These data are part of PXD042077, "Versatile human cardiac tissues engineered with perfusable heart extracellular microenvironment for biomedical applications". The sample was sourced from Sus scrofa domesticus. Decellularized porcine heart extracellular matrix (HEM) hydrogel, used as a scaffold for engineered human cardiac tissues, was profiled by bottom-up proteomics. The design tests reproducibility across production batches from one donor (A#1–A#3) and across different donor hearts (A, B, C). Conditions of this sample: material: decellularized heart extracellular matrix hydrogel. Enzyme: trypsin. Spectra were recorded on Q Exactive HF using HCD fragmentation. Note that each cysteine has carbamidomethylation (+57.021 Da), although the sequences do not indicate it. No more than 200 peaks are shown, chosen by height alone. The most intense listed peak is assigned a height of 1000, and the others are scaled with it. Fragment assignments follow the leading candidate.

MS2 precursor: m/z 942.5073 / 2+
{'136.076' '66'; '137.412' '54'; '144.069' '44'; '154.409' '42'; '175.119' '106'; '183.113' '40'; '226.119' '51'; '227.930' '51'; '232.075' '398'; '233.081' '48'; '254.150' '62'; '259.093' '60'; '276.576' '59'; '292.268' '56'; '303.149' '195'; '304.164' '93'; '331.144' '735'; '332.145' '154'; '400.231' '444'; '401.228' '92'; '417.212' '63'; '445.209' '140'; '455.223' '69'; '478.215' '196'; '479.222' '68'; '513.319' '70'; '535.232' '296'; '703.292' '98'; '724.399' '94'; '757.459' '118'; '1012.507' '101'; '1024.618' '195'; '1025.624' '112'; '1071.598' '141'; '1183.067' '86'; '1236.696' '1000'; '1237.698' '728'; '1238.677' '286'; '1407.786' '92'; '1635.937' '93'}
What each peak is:
mz,ion
1236.696,y11
331.144,b3
1237.698,y11 iso1
400.231,y3
232.075,b2
535.232,b5
478.215,b4
303.149,a3
1024.618,y9
332.145,b3 iso1
1025.624,y9 iso1
175.119,y1
304.164,int. VFG
513.319,y4
479.222,b4 iso1
226.119,int. PQ
233.081,b2 iso1
Top hit: [Carbamyl]-GMVFGIPDGVLELIPQR
Confidence: 90%
PTMs: carbamylation on the N-terminus
Elemental formula: C85H138N22O24S
Theoretical neutral mass: 1882.9975 Da
Explained intensity: 71%
Observed mass: 1883.000 Da